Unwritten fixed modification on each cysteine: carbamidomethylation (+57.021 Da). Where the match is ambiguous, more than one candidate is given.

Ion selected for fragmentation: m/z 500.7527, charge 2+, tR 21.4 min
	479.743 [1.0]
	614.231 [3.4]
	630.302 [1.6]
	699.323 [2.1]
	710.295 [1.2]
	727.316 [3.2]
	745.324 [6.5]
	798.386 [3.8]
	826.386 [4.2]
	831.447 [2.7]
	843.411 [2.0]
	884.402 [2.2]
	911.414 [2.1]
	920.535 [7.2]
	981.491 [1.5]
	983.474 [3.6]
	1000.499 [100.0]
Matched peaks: 630.302 = y4, 745.324 = y5, 614.231 = b4, 727.316 = b5, 826.386 = b6, 884.402 = y6-NH3, 710.295 = b5-NH3, 699.323 = a5, 798.386 = a6, 1000.499 = prec
Candidate sequences:
* VRDY[+79.9663]LVR (99%)
Modifications: phosphorylation on Y4
Formula: C41H70N13O14P
Monoisotopic mass: 999.4903 Da
Mass error: +0.6 ppm
Backbone bonds with an ion: 5 of 6
Protein match: GTP-binding protein 1 (GTPBP1, O00178)
Observed mass: 999.491 Da
Residues the ladder does not order: V1-R2

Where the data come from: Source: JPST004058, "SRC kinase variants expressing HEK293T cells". The biological material was derived from Homo sapiens. Conditions of this sample: strain: HEK293T; material: cell lysate; extract: TiO2 phosphopeptide enrichment. Digest: trypsin.